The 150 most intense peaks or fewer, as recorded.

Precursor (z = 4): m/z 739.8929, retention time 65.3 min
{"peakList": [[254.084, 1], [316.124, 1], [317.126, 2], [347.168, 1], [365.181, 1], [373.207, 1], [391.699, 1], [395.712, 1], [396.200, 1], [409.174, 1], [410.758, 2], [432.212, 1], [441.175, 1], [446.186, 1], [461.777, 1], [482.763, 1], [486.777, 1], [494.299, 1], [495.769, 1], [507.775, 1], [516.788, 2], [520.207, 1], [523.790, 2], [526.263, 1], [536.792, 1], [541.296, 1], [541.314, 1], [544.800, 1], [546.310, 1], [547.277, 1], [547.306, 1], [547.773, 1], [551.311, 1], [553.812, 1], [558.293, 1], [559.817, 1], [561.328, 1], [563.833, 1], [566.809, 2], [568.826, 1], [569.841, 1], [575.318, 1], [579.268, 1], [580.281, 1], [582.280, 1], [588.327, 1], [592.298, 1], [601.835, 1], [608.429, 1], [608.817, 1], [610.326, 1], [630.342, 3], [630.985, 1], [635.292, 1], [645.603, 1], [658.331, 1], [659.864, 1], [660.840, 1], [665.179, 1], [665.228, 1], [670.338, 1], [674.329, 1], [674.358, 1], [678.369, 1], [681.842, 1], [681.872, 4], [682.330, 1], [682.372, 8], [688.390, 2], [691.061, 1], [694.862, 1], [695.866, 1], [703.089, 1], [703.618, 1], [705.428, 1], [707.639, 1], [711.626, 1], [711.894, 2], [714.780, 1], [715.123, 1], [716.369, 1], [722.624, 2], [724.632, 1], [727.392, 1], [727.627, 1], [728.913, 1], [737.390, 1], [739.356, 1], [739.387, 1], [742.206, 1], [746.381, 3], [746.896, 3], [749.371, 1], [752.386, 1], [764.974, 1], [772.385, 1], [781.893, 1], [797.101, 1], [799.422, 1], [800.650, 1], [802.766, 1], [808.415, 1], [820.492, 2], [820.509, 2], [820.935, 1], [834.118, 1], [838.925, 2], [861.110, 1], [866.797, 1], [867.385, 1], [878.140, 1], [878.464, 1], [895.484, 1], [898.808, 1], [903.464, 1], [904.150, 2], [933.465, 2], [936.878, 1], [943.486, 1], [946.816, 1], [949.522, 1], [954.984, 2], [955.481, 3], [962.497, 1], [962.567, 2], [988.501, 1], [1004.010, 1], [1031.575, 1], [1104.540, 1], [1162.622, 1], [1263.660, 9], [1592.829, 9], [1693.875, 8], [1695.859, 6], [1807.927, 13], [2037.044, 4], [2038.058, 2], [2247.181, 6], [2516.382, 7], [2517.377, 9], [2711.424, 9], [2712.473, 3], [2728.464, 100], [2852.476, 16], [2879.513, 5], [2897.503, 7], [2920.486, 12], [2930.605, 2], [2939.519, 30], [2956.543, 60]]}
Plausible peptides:
1. NNPDLRPIKTNTTEVGLEMQFLNRR (confidence 0.99)
Modified residues: none; Molecular formula: C126H210N40O40S; Monoisotopic mass: 2955.5349 Da; Explained intensity: 56%
Fragment matches: 482.76 [y7²⁺]; 547.28 [y8²⁺ +E]; 681.87 [y11²⁺ +VGL]; 746.38 [y12²⁺ +E]; 1592.83 [y13 +T]; 1807.93 [y15 +NT]; 954.98 [y16²⁺ +T]; 2037.04 [y17 +K]; 2247.18 [y19 +PI]; 2516.38 [y21 +LR]; 2728.46 [y23 +PD]; 441.18 [b4]; 575.32 [b10²⁺]; 1263.66 [b11 +N]; 1693.88 [b15]; 541.31 [y4-NH3]; 688.39 [y5-NH3]; 737.39 [y12-H2O²⁺]; 2711.42 [y23-NH3]; 347.17 [b6-NH3²⁺]; 903.46 [b8-NH3]; 1031.58 [b9-NH3]; 566.81 [b10-NH3²⁺]; 674.36 [b12-NH3²⁺]; 838.93 [b15-NH3²⁺]; 988.50 [b18-NH3²⁺]; 2956.54 [parent]; 446.19 [internal NTTE]; 547.77 [y8²⁺+i]; 955.48 [y16²⁺+i]; 2038.06 [y17+i]; 2517.38 [y21+i]

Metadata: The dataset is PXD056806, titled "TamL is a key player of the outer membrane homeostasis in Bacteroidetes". The sample was taken from Flavobacterium johnsoniae. Sample conditions: medium: CYE medium. The proteins had been digested by trypsin. Acquired on timsTOF Pro.